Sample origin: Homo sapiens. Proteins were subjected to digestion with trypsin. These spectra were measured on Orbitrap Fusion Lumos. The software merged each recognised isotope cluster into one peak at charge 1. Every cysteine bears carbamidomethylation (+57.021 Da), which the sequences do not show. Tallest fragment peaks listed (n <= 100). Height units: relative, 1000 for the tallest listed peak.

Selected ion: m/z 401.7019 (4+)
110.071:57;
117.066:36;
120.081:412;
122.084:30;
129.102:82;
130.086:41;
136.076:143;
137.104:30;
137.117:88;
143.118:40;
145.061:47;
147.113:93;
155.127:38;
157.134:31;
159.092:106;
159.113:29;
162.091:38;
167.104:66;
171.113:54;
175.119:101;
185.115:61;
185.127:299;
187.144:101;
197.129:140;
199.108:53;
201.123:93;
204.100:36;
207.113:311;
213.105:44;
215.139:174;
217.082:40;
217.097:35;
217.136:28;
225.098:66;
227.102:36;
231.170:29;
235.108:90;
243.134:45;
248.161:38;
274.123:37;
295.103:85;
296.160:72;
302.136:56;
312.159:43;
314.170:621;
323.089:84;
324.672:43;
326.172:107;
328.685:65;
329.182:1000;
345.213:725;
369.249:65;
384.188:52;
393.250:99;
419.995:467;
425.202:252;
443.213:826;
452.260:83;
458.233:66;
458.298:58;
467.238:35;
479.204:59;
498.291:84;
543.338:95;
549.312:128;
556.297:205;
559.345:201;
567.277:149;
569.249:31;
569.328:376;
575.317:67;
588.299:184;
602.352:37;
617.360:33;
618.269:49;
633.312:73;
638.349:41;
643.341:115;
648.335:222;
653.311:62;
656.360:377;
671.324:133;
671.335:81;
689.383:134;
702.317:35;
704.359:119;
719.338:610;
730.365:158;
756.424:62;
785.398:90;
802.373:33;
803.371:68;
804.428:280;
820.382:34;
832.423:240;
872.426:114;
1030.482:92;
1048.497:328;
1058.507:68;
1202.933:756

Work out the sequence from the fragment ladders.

A neutral mass of 1602.778 Da follows from the precursor at m/z 401.7019 with charge 4+.

y ions, from the C-terminus, starting at water plus a proton (19.018):
y1 185.127: +166.109 = R(+10.01)
y2 314.170: +129.043 = E
y3 443.213: +129.043 = E
y4 556.297: +113.084 = L/I
y5 671.324: +115.027 = D
Delta mass, final y ion to intact peptide (MH+): 932.46 = a gap, left open

The b ions, taken from the N-terminus, build up from a proton (1.007):
b? 588.299: +587.292 = a gap, left open
b? 719.338: +131.039 = M
b? 832.423: +113.085 = L/I
b? 1048.497: +216.074 = a gap that fits D + T, or E + S (order open)

b 832.423 plus y 671.324 differs from the neutral mass plus two protons by 101.05 = T

Putting the steps together: [587.292]MLTDLEER[Label:13C(6)15N(4)]. This is not a full sequence. L stands for leucine or isoleucine, which have the same mass.

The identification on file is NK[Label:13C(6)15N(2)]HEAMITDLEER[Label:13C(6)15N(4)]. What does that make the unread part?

587.292 = NK[Label:13C(6)15N(2)]HEA (calculated 587.291)
Peptide mass: 1602.779 Da (calculated).

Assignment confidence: 99%
Assignments:
mz,ion
443.213,y3
314.170,y2
719.338,b6
1048.497,b9
185.127,y1
804.428,a7
425.202,y3-H2O
832.423,b7
556.297,y4
588.299,b5
671.324,y5
1030.482,b9-H2O
296.160,y2-H2O
458.233,b8-H2O++
653.311,y5-H2O
110.071,Imm-H
213.105,y3-H2O++
702.317,b6-NH3
467.238,b8++